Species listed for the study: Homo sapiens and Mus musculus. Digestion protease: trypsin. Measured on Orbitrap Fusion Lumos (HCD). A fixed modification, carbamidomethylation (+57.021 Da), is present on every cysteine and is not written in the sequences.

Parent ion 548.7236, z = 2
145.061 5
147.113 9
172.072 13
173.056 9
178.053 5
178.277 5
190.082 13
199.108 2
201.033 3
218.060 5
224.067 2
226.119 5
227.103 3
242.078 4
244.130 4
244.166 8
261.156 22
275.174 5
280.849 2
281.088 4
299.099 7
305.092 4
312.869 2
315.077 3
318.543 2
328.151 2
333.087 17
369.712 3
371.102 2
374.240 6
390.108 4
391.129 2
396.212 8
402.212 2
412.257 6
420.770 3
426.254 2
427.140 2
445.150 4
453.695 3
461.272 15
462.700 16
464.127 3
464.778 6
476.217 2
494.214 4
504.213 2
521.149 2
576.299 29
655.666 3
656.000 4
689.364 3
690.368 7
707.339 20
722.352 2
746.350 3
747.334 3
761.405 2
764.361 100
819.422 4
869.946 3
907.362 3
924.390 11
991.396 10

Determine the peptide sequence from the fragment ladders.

The precursor m/z of 548.7236 at charge 2+ translates to a neutral mass of 1095.433 Da.

Here is the y series, read from the C-terminus and starting from water plus a proton (19.018):
y1 147.113: +128.095 = K
y2 261.156: +114.043 = N
y3 374.240: +113.084 = L/I
y4 461.272: +87.032 = S
y5 576.299: +115.027 = D
y6 707.339: +131.040 = M
y7 764.361: +57.022 = G
y8 924.390: +160.029 = C(+57.02)
Remaining mass between the last y ion and MH+: 172.05 = perhaps D + G (order unknown)

b ladder, starting at 1.007 for a proton, read from the N-terminus:
b2 173.056: +172.049 = perhaps D + G (order unknown)
b3 333.087: +160.031 = C(+57.02)
b4 390.108: +57.021 = G
b5 521.149: +131.041 = M

Putting the steps together: [gap 172.049]CGMDSLNK. This is not a full sequence. Any L could be I.

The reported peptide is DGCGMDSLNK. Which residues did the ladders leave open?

DG accounts for the 172.049 gap (calc. 172.048).
Calculated mass 1095.432 Da; observed 1095.433 Da.

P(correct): 99%
Identified fragments:
145.061 a2
147.113 y1
173.056 b2
218.060 int. GC
244.130 y2-NH3
261.156 y2
305.092 a3
315.077 b3-H2O
333.087 b3
374.240 y3
390.108 b4
391.129 int. GMDS
453.695 y8-H2O(2+)
461.272 y4
462.700 y8(2+)
464.127 int. CGMD
521.149 b5
576.299 y5
707.339 y6
746.350 y7-H2O
747.334 y7-NH3
764.361 y7
907.362 y8-NH3
924.390 y8